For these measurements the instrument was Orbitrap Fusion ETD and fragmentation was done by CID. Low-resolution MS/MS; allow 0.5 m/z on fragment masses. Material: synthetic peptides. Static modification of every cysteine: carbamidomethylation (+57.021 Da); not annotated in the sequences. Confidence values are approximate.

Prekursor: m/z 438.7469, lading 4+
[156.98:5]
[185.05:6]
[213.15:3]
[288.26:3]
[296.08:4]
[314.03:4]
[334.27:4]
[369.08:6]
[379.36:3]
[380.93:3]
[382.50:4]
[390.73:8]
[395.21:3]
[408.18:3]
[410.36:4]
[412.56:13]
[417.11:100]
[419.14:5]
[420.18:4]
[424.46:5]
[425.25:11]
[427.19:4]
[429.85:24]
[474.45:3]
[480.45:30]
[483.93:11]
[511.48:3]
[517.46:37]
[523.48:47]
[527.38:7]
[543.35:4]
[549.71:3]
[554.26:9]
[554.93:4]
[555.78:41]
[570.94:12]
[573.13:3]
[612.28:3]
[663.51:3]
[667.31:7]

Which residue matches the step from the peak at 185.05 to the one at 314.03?
The separation is 128.98, consistent with glutamate (E) at residue mass 129.04.

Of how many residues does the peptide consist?
The peptide has 16 residues.

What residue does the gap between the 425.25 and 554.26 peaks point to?
The interval measures 129.01 and matches glutamate (E), residue mass 129.04.

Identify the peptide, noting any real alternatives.
SPELGKSSSVLLEHLR, 0.99

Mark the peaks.
523.48 y14 3+, 555.78 y15 3+, 480.45 y13 3+, 570.94 y10 2+, 425.25 y3, 483.93 y8 2+, 554.26 y4, 390.73 y6 2+, 527.38 y9 2+, 667.31 y5, 185.05 b2, 314.03 b3, 543.35 b11 2+, 427.19 b4, 296.08 b3-H2O, 612.28 b6, 288.26 y2, 663.51 y12 2+, 408.18 y3-NH3

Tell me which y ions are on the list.
y2, y3, y4, y5, y6, y8, y9, y10, y12, y13, y14 and y15.

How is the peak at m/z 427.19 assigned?
It is b4 at m/z 427.19: the first 4 residues (SPEL), charge 1+.

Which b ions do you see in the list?
b2, b3, b4, b6 and b11.